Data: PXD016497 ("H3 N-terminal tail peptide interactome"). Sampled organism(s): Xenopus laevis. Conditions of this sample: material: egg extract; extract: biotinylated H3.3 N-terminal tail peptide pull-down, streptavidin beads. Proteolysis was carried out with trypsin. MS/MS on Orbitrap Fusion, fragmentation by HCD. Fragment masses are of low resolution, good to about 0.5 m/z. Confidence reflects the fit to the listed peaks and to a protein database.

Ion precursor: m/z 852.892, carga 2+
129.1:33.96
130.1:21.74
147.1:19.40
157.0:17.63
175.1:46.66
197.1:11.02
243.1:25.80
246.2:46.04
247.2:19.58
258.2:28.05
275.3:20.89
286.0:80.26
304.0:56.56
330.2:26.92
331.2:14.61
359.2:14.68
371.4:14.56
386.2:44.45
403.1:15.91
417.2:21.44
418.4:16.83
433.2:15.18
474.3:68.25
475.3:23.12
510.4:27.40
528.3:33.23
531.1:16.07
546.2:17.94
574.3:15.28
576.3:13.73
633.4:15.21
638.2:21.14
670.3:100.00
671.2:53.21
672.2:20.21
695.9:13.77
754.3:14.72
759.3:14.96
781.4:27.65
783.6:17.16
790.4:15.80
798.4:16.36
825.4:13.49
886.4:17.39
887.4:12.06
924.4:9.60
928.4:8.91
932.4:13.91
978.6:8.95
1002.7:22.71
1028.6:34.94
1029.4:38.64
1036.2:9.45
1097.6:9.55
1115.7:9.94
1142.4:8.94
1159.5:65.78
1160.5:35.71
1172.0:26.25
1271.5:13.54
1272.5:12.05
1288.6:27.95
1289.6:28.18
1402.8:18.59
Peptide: SSELEMDDQPVAQQK (99%)
Mods: none
Elemental formula: C69H113N19O29S
Monoisotopic mass: 1703.7672 Da
Intensity explained: 59%
Bonds covered: 10 of 14
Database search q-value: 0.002
Protein match: Uncharacterized protein LOC735156 isoform X1 (dlgap5.L, A0A8J1LF02)
Organism: Xenopus laevis
Observed mass: 1703.769 Da
Cleavage: one end was not made by the enzyme
Peak identities:
mz,ion
670.3,y6
286.0,b3-H2O
474.3,y4
1159.5,y10
304.0,b3
671.2,y6 M+1
175.1,b2
386.2,y3-NH3
1160.5,y10 M+1
1028.6,y9
129.1,y1-H2O
528.3,b5-H2O
1289.6,y11 M+1
258.2,y2-NH3
1288.6,y11
781.4,y7-NH3
475.3,y4 M+1
417.2,b4
275.3,y2
147.1,a2 or y1
546.2,b5
157.0,b2-H2O
798.4,y7
403.1,y3
1271.5,y11-NH3
1272.5,y11-NH3 M+1